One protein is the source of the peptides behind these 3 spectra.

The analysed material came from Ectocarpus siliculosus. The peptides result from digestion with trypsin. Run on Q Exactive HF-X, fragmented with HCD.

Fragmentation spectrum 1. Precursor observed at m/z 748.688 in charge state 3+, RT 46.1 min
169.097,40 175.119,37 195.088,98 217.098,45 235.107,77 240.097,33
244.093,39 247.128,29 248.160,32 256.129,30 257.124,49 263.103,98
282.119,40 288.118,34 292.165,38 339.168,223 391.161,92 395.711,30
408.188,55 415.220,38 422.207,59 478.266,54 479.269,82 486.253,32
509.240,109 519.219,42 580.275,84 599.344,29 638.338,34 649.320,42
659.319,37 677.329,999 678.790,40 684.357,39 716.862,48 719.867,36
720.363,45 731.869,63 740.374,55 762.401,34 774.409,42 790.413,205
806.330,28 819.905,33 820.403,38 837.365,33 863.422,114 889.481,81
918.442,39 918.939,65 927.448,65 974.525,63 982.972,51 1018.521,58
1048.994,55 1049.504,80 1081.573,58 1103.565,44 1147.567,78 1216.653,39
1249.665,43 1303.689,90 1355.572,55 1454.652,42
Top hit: FDQQSAEYKEEVLPASC[Propionamide]TK [90%]
Fragment ions: int PA (169.10); a2 (235.11); int DQ (244.09); y2 (248.16); int PAS (256.13); int QQ (257.12); b2 (263.10); int SAE (288.12); int YK (292.17); y6^2 (339.17); b3 (391.16); y7^2 (395.71); y3 (422.21); int KEEV (486.25); y4 (509.24); b4 (519.22); y5 (580.28); y11^2 (638.34); y6-H2O (659.32); y6 (677.33); y12^2 (719.87); y12^2+i (720.36); y7 (790.41); b7 (806.33); y14^2 (819.91); y14^2+i (820.40); y15^2 (863.42); y8 (889.48); y16-H2O^2 (918.44); y16-NH3^2 (918.94); y16^2 (927.45); y17-NH3^2 (982.97); y9 (1018.52); y18^2 (1048.99); y18^2+i (1049.50); y10 (1147.57); b11 (1355.57); b12 (1454.65)

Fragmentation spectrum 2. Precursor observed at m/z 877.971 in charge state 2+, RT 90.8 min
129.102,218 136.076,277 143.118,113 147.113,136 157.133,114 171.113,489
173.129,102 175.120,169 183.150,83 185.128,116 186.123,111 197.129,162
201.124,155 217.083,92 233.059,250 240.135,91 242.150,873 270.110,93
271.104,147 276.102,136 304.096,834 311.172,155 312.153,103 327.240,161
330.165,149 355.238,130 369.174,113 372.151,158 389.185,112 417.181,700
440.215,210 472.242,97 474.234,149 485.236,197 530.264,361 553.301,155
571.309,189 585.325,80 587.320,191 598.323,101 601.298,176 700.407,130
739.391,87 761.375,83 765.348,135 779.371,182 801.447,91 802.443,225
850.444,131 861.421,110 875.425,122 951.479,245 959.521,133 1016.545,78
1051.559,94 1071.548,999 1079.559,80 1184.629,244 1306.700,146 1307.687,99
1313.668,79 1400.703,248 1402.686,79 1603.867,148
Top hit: VAALSELPVNYILTHD [99%]
Fragment ions: Imm-Y (136.08); a2 (143.12); int AL-CO (157.13); b2 (171.11); int LS-CO (173.13); int AL (185.13); int PV (197.13); int LS (201.12); int SE (217.08); b3 (242.15); y2 (271.10); int PVN (311.17); int LSE-H2O (312.15); a4 (327.24); int LSE (330.17); b4 (355.24); y3 (372.15); int PVNY (474.23); y4 (485.24); b6-H2O (553.30); b6 (571.31); int PVNYI (587.32); y5 (598.32); int PVNYIL (700.41); y6 (761.38); b15-H2O^2 (802.44); y7 (875.43); y9 (1071.55); y10 (1184.63); y11 (1313.67); y12 (1400.70)

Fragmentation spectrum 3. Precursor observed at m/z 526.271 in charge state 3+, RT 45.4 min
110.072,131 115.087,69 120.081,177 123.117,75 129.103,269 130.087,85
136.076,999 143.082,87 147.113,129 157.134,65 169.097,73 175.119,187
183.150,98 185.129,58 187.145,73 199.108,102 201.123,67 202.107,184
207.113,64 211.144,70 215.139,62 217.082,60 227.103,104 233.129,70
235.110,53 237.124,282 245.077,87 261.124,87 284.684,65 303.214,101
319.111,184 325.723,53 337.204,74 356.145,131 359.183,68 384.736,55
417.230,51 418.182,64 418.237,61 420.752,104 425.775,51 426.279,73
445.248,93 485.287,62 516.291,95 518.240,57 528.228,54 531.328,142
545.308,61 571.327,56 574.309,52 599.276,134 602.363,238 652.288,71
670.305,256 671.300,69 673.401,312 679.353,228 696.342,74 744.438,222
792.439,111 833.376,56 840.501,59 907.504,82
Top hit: PEETAAAYAAALDRK [99%]
Fragment ions: int AA-CO (115.09); y1-H2O (129.10); y1-NH3 (130.09); Imm-Y (136.08); int AA (143.08); y1 (147.11); int AL-CO (157.13); int AL (185.13); a2 (199.11); int AY-CO (207.11); b2 (227.10); int AY (235.11); y2 (303.21); y6^2 (337.20); b3 (356.15); y3 (418.24); y8-H2O^2 (445.25); y10-H2O^2 (516.29); b5 (528.23); y4 (531.33); y5 (602.36); b7 (670.31); y6 (673.40); y7 (744.44); b8 (833.38); y8 (907.50)

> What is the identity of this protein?
transketolase (Esi_0002_0327, D7FQF5).

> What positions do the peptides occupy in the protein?
VAALSELPVNYILTHD (514-529), PEETAAAYAAALDRK (563-577), FDQQSAEYKEEVLPASCTK (655-673).

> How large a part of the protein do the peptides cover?
7%, that is 50 of 729 residues.